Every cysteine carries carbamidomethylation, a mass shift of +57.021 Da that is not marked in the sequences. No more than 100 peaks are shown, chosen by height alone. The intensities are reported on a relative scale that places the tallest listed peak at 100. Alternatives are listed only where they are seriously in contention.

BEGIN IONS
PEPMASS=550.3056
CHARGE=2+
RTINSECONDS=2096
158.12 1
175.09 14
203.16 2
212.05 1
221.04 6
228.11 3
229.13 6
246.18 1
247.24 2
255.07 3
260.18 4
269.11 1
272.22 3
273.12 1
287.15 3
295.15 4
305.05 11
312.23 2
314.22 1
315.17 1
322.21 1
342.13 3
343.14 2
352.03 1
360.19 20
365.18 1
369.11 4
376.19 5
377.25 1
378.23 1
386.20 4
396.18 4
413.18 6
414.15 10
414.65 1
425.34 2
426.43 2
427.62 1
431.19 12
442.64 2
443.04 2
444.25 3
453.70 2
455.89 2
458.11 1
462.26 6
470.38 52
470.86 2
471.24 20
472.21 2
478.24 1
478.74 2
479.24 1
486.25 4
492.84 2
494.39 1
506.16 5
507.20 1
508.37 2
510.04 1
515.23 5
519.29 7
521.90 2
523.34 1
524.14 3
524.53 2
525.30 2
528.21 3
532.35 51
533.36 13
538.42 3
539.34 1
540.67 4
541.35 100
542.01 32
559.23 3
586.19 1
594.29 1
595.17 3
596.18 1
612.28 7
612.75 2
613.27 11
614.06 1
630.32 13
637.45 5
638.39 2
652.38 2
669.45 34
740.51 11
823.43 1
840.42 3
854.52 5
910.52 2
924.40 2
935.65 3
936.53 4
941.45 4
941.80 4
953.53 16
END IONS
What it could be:
1. GTSNAQAPLLK, probability 0.99
Calculated monoisotopic mass: 1098.6033 Da | Explained intensity: 34% | Backbone bonds with an ion: 7 of 10 | Source protein: Formate nitrite transporter (AB1Y20_001132, A0AB34KA63) | Taxon: Prymnesium parvum | Precursor neutral mass: 1098.597 Da
Interpreted peaks:
- 260.18: y2
- 470.38: y4
- 669.45: y6
- 740.51: y7
- 854.52: y8
- 360.19: b4
- 431.19: b5
- 559.23: b6
- 630.32: b7
- 840.42: b9
- 953.53: b10
- 228.11: b3-H2O
- 342.13: b4-H2O
- 413.18: b5-H2O
- 414.15: b5-NH3
- 612.28: b7-H2O
- 613.27: b7-NH3
- 936.53: b10-NH3

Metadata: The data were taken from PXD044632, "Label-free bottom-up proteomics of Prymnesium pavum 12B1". The sample was prepared from Prymnesium parvum. Sample details: strain: 12B1; material: lyophilized cell pellet; extract: tryptic peptides (urea/SDS lysate). The protease used was trypsin. The instrument in this experiment was Orbitrap Fusion; ions were fragmented by CID. Fragments were measured at unit resolution, so match them within 0.5 m/z.